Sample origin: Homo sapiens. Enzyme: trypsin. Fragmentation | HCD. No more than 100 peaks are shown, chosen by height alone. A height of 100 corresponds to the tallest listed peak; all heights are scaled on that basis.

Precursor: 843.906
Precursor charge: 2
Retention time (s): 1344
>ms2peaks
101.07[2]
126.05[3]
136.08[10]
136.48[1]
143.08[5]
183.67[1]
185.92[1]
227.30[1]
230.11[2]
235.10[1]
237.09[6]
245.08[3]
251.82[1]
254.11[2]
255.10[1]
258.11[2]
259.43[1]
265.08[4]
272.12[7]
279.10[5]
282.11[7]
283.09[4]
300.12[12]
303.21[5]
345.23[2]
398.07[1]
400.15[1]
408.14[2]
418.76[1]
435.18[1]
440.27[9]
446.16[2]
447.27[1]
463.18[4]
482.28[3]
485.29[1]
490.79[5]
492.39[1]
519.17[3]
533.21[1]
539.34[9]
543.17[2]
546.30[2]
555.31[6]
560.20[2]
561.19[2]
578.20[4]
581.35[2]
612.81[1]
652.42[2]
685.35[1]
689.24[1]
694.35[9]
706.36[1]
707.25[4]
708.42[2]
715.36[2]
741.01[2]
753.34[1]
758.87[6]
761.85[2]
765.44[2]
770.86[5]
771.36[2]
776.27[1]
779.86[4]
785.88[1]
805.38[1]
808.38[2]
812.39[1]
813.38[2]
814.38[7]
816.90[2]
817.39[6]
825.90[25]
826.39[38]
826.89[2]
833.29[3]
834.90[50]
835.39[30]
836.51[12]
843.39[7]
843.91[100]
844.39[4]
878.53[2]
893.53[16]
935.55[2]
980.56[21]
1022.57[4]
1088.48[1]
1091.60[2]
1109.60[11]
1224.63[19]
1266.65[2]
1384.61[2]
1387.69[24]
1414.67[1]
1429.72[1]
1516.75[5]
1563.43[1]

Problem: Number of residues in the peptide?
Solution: 14 amino acid residues.

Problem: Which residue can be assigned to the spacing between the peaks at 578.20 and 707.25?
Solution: It works out to 129.05, which fits glutamate (E) (residue mass 129.04).

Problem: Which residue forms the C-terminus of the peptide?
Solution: Lysine, K.

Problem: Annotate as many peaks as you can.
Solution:
303.21: y2+
440.27: y3+
539.34: y4+
652.42: y5+
836.51: y7+
418.76: y7++
893.53: y8+
447.27: y8++
980.56: y9+
490.79: y9++
1109.60: y10+
555.31: y10++
1224.63: y11+
612.81: y11++
1387.69: y12+
694.35: y12++
1516.75: y13+
758.87: y13++
300.12: b2+
463.18: b3+
578.20: b4+
707.25: b5+
1384.61: b12+
770.86: b13++
482.28: y9-NH3++
1091.60: y10-H2O+
546.30: y10-H2O++
685.35: y12-H2O++
282.11: b2-H2O+
283.09: b2-NH3+
446.16: b3-NH3+
560.20: b4-H2O+
561.19: b4-NH3+
689.24: b5-H2O+
776.27: b6-H2O+
833.29: b7-H2O+
761.85: b13-H2O++
143.08: a1+
272.12: a2+
435.18: a3+
834.90: precursor-H2O++
835.39: precursor-NH3++
843.91: precursor++
245.08: internal DE
279.10: internal YD
408.14: internal EYD
101.07: immonium Q
136.08: immonium Y
771.36: b13++ isotope

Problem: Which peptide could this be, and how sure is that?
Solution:
1. [Acetyl]-QEYDESGPSIVHRK (confident, 99%)

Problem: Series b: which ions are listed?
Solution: b2, b3, b4, b5, b12 and b13.

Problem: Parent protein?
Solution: Actin, cytoplasmic 2 (ACTG1, P63261), residues 360 to 373 (not unique: other genes encoding it, 6).

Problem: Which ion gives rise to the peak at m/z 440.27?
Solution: The signal at m/z 440.27 corresponds to y3+, namely the last 3 residues (HRK), charge 1+.